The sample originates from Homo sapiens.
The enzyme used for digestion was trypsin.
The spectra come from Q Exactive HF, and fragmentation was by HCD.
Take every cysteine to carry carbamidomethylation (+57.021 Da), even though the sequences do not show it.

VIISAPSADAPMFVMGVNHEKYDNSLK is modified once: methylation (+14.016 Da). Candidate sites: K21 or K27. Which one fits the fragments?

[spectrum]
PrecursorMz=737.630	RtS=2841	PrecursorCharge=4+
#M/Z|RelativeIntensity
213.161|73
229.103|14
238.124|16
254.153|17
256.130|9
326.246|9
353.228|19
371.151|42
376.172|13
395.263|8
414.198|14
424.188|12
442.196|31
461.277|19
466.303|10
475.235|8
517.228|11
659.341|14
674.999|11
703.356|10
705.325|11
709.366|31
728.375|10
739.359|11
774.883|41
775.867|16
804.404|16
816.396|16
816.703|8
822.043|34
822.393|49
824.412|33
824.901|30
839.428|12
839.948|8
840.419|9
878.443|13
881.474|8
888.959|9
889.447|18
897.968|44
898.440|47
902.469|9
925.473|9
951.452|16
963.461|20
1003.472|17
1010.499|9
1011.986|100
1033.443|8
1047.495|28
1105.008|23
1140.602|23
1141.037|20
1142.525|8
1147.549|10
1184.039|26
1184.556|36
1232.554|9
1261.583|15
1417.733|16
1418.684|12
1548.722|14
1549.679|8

The site that agrees with y_4 at 461.277 and y_6 at 739.359 is K21 and not K27. The modification is placed on K21, which gives VIISAPSADAPMFVMGVNHEK[Methyl]YDNSLK.

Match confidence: fairly confident
Matched peaks: y_4 = 461.28, y_6 = 739.36, y_7 = 881.47, y_8 = 1010.50, y_12 = 1417.73, y_12++ = 709.37, y_13 = 1548.72, y_13++ = 774.88, y_14++ = 824.41, y_16++ = 963.46, y_17++ = 1011.99, y_17+++ = 675.00, y_18++ = 1047.50, y_19++ = 1105.01, y_21++ = 1184.04, y_22+++ = 822.04, b_2 = 213.16, b_3 = 326.25, y_15-NH3++ = 889.45, y_17-NH3++ = 1003.47, b_4-H2O = 395.26, b_5-H2O = 466.30, internal SAP = 256.13, internal PMF = 376.17, internal PSADA = 442.20, internal PMFV = 475.24